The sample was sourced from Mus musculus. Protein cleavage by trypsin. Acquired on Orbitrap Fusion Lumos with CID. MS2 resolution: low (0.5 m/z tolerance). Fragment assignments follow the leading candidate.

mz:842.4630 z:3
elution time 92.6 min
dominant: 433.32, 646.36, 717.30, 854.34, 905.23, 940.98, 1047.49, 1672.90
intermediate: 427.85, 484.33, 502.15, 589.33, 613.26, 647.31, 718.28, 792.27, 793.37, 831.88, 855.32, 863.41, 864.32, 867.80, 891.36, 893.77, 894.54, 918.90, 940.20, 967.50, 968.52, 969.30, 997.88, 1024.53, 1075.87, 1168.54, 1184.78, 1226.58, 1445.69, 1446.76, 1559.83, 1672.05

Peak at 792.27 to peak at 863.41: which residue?
The two peaks differ by 71.14; this matches alanine (A), residue mass 71.04.

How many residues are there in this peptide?
Its length is 20 residues.

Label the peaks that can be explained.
{"433.32": "y2 +GK(+229.16)", "589.33": "y4 +GV", "646.36": "y5 +G", "717.30": "y6 +A", "854.34": "y7 +H", "427.85": "y7(2+)", "967.50": "y8 +I", "484.33": "y8(2+)", "831.88": "y15(2+)", "867.80": "y16(2+) +A", "792.27": "b4", "863.41": "b5 +A", "1168.54": "b8 +TGF", "613.26": "b9(2+) +G", "1445.69": "b11 +YG", "905.23": "b14(2+) +IIH", "940.98": "b15(2+) +A", "969.30": "b16(2+) +G", "997.88": "b17(2+) +G", "1047.49": "b18(2+) +V", "1075.87": "b19(2+) +G", "647.31": "y5 isotope", "718.28": "y6 isotope", "793.37": "b4 isotope", "855.32": "y7 isotope", "968.52": "y8 isotope", "1446.76": "b11 isotope"}

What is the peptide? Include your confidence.
(+229.16)-NYWVATGFGYGIIHAGGVGK(+229.16)
ID confidence: 0.99

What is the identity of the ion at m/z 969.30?
Peak at m/z 969.30, assigned b16(2+): the first 16 residues (NYWVATGFGYGIIHAG), charge 2+.

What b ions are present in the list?
b4, b5, b8, b9, b11, b14, b15, b16, b17, b18 and b19.

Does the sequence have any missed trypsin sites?
Missed sites: 0.